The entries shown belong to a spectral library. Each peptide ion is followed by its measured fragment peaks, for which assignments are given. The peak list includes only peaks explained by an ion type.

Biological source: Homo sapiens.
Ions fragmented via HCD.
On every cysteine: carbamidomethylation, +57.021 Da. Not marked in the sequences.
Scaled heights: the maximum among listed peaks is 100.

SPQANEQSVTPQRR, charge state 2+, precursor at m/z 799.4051
112.087 4 imm(R-NH3)
157.097 3 a2+
157.108 2 y1-H2O+
175.119 27 y1+
185.092 3 b2+
226.119 3 internal PQ
295.140 4 b3-H2O+
297.156 2 internal PQA
313.150 3 b3+
384.188 6 b4+
411.199 2 internal PQAN
486.273 9 y8++
498.230 4 b5+
539.305 18 y4-NH3+
550.796 2 y9++
556.332 6 y4+
607.816 3 y10++
609.261 2 b6-H2O+
610.252 2 b6-NH3+
627.274 10 b6+
640.353 13 y5-NH3+
643.333 8 y11++
657.380 5 y5+
698.356 1 y12-H2O++
698.850 8 y12-NH3++
707.364 16 y12++
738.308 2 b7-NH3+
739.423 3 y6-NH3+
747.375 3 y13-NH3++
755.329 3 b7+
755.891 5 y13++
790.402 71 parent-H2O++
790.898 100 parent-NH3++
826.453 6 y7-NH3+
842.363 1 b8+
843.478 3 y7+
923.426 3 b9-H2O+
924.413 1 b9-NH3+
941.434 3 b9+
954.511 7 y8-NH3+
971.539 10 y8+
1024.474 2 b10-H2O+
1025.458 2 b10-NH3+
1042.479 4 b10+
1083.554 4 y9-NH3+
1197.603 6 y10-NH3+
1214.624 2 y10+
1268.637 6 y11-NH3+
1285.661 2 y11+
1396.693 3 y12-NH3+
1423.694 16 b13+
Confidence: secure, 99%

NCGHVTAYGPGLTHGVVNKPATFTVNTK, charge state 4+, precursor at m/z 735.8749
120.081 18 imm(F)
129.102 100 y1-H2O+
130.086 10 y1-NH3+
136.076 56 imm(Y)
141.102 20 internal PA-CO
147.112 25 y1+
167.093 11 internal GH-CO
169.097 26 internal PA
183.112 10 internal VT-H2O
195.088 43 internal GH
201.123 21 internal VT
216.097 8 internal NT
239.113 21 internal TH
243.146 8 internal NK
248.161 21 y2+
270.144 20 internal PAT
275.081 21 b2+
294.156 26 internal GHV
315.166 10 internal TVN
345.178 16 y3-NH3+
355.118 10 internal CGH
362.204 41 y3+
395.201 11 internal GHVT
441.165 33 a4+
452.136 19 b4-NH3+
461.271 28 y4+
469.159 61 b4+
540.235 26 a5+
562.321 29 y5+
568.231 42 b5+
669.278 23 b6+
709.387 27 y6+
722.306 20 b7-H2O+
740.310 23 b7+
810.442 34 y7+
863.464 9 y8-H2O+
881.466 39 y8+
903.387 21 b8+
960.396 20 b9+
978.524 73 y9+
Confidence: secure, 99%

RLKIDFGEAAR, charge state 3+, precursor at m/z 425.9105
112.087 2 imm(R-NH3)
120.081 52 imm(F)
157.108 4 y1-H2O+
158.093 7 y1-NH3+
175.118 21 y1+
187.070 4 internal GE
242.193 5 a2+
247.184 17 b4-H2O++
256.189 6 b4++
258.108 5 internal GEA
270.190 6 b2+
305.186 4 b5-NH3++
313.701 15 b5++
317.192 37 y3+
398.286 31 b3+
446.235 19 y4+
483.377 7 a4+
485.245 7 y5-H2O+
503.256 100 y5+
511.370 5 b4+
608.389 5 b5-H2O+
626.397 17 b5+
650.322 48 y6+
765.350 20 y7+
Confidence: secure, 99%